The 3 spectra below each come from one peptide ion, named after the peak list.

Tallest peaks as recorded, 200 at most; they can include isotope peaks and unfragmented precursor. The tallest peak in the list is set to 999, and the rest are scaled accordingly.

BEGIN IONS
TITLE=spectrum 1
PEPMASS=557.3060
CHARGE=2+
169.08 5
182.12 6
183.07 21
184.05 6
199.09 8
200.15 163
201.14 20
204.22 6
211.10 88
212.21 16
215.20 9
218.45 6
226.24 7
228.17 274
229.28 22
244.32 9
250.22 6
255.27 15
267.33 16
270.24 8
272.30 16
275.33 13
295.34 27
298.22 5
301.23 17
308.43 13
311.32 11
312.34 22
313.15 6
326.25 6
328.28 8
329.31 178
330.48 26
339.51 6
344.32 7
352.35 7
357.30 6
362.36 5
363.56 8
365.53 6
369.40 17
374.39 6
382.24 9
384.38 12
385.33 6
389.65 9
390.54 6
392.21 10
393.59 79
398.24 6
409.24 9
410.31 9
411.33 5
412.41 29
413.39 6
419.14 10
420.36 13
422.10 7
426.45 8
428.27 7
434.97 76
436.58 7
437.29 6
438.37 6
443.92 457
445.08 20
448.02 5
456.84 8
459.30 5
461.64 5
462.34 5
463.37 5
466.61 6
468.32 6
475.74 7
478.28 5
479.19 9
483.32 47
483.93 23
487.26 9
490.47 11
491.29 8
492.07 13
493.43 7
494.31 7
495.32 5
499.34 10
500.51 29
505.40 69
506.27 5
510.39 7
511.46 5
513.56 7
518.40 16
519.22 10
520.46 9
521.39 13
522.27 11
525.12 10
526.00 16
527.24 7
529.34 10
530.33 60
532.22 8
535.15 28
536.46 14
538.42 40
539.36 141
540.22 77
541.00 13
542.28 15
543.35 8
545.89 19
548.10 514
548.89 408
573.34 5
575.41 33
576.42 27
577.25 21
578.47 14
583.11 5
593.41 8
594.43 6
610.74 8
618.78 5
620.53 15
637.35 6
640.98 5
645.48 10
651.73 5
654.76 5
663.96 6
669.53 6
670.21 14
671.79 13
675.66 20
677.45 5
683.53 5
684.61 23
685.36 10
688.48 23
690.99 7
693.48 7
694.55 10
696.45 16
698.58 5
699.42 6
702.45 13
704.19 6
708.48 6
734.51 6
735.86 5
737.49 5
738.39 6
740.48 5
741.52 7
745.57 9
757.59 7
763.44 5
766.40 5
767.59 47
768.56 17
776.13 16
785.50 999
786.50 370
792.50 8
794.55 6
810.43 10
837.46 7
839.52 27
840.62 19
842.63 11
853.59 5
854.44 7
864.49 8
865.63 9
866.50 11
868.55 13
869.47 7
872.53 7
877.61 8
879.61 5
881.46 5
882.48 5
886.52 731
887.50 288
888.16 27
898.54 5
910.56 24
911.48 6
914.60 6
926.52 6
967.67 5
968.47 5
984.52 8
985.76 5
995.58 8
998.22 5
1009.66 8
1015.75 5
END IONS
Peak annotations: y4 = 412.41, y5 +Y = 575.41, y6 +I = 688.48, y7 +P = 785.50, y8 +T = 886.52, y8^2 = 443.92, y9^2 +I = 500.51, b2 +NI = 228.17, b3 +T = 329.31, b5 +PI = 539.36, b7 +YH = 839.52, b8 +A = 910.56, b2-17 = 211.10, b3-17 = 312.34, a2 = 200.15, prec-18^2 = 548.10, y4 M+1 = 413.39, y7 M+1 = 786.50, y8 M+1 = 887.50, b8 M+1 = 911.48
Top hit: NITPIYHAGK 0.99
Mods: none; Formula: C51H80N14O14; Error: -0.4 ppm

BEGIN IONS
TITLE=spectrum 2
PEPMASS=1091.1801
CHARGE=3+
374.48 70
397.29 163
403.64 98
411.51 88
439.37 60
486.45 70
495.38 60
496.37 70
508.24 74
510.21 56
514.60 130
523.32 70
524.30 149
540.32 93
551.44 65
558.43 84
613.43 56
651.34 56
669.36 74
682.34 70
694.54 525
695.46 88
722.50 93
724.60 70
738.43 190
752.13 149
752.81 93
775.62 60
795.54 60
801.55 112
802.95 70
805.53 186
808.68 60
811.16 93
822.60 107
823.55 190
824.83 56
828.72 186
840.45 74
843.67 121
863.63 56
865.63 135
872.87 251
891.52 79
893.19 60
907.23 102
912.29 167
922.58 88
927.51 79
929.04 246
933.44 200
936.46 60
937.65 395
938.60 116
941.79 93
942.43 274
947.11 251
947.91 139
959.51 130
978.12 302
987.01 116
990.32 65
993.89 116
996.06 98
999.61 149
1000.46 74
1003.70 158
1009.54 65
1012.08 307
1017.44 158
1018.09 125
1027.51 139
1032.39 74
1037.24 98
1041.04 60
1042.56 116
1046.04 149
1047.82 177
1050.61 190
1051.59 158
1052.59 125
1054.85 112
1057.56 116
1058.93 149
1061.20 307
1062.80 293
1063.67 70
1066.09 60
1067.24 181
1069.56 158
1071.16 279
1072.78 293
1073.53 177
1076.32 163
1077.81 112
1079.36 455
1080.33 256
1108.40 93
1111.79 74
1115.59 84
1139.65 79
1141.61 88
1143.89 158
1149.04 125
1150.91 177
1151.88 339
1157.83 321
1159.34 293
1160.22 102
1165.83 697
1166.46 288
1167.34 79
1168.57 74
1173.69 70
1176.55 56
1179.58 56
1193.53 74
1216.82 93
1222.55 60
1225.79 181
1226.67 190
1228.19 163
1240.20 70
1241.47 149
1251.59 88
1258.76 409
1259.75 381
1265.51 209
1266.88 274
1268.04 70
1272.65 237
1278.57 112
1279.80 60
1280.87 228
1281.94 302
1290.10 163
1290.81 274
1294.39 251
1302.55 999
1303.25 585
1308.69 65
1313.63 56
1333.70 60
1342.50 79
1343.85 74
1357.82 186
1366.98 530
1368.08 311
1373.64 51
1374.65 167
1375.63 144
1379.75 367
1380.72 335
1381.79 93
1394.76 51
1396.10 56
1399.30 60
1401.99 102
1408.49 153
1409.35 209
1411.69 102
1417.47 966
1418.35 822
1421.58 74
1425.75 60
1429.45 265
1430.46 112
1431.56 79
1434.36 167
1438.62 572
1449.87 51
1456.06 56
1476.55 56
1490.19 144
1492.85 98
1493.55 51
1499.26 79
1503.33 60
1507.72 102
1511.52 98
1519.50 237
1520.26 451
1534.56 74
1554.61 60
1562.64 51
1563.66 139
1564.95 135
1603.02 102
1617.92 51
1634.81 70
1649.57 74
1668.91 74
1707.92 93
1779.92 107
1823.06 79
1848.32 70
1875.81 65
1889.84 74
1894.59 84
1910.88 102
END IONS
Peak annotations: y3 +YSK = 397.29, y4 +V = 496.37, y6 +PT = 694.54, y7 +Q = 822.60, y8 +D = 937.65, y9 +L = 1050.61, y10 +T = 1151.88, y12 +NN = 1379.75, y13 +L = 1492.85, y16^2 +THL = 922.58, y17^2 +Q = 987.01, y19^2 +NE = 1108.40, y20^2 +D = 1165.83, y21^2 +W = 1258.76, y22^2 +S = 1302.55, y23^2 +E = 1366.98, y24^2 +T = 1417.47, y26^2 +AY = 1534.56, b4 = 439.37, b5 +T = 540.32, b6 +E = 669.36, b8 +SW = 942.43, b9 +D = 1057.56, b15 = 1779.92, b16^2 +L = 947.11, b18^2 +NN = 1061.20, b19^2 +T = 1111.79, b21^2 +LD = 1225.79, b25^2 = 1438.62, b27^2 +YS = 1563.66, y7-17 = 805.53, b7-18 = 738.43, b12-17 = 1411.69, y6 M+1 = 695.46, y8 M+1 = 938.60, y9 M+1 = 1051.59, y12 M+1 = 1380.72
Top hit: GFAYTESWDNEQTHLLNNTLDQPTVYSK 0.99
Mods: none; Formula: C145H211N37O50; Error: +2.4 ppm

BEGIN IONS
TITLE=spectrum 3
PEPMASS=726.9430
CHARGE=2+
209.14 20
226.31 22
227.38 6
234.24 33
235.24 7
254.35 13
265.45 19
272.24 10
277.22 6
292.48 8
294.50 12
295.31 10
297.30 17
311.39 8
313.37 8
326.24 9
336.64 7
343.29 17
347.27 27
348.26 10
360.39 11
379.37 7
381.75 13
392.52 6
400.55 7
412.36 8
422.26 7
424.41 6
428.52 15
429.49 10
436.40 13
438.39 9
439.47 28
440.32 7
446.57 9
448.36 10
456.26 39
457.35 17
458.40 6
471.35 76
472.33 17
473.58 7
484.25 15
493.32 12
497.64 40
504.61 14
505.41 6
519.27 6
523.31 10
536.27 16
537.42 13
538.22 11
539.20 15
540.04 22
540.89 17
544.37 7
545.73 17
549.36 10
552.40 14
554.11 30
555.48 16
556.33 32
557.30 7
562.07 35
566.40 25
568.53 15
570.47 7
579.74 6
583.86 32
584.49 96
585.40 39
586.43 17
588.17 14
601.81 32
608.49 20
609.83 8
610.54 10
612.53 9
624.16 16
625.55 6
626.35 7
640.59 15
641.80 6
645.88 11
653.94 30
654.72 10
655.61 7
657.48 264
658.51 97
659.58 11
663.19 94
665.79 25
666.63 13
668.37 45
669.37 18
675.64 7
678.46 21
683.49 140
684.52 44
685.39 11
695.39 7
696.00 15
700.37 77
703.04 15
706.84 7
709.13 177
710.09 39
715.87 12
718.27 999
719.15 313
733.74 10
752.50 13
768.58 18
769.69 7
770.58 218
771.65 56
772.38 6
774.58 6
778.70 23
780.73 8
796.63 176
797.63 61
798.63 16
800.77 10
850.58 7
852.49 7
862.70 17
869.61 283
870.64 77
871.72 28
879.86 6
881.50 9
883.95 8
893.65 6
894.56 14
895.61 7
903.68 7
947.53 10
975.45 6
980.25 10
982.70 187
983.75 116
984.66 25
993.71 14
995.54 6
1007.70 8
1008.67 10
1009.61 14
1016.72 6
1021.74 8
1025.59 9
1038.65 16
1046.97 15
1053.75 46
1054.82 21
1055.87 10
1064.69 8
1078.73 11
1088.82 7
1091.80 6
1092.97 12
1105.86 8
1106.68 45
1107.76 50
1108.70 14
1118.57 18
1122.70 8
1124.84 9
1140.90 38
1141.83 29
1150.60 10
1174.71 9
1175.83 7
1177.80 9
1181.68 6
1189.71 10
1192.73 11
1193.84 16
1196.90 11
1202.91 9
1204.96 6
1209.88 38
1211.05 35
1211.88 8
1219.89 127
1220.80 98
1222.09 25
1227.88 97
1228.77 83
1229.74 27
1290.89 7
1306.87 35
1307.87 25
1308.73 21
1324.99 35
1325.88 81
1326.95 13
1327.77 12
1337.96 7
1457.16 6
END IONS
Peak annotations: y2 +SK = 234.24, y3 +I = 347.27, y6 +PNV = 657.48, y7 +L = 770.58, y8 +V = 869.61, y9 +I = 982.70, y10 +A = 1053.75, y11 +S = 1140.90, y12 +S = 1227.88, y13 +P = 1324.99, y13^2 = 663.19, b2 +KP = 226.31, b5 +SSA = 471.35, b6 +I = 584.49, b7 +V = 683.49, b8 +L = 796.63, b11 +PNV = 1106.68, b12 +I = 1219.89, y12-18 = 1209.88, b2-17 = 209.14, b6-18 = 566.40, b8-18 = 778.70, a6 = 556.33, prec-18^2 = 718.27, b5 M+1 = 472.33, b6 M+1 = 585.40, y6 M+1 = 658.51, b7 M+1 = 684.52, y7 M+1 = 771.65, b8 M+1 = 797.63, y8 M+1 = 870.64, y9 M+1 = 983.75, y10 M+1 = 1054.82, y11 M+1 = 1141.83, y12-18 M+1 = 1211.05, b12 M+1 = 1220.80, y12 M+1 = 1228.77
Top hit: KPSSAIVLPNVISK 0.99
Mods: none; Formula: C66H117N17O19; Error: +0.2 ppm

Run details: The study covers Bathymodiolus thermophilus and Bathymodiolus azoricus. Experimental condition: material: gill tissue. Protease for the digest: trypsin. The fragment scans are low resolution (about ±0.5 m/z).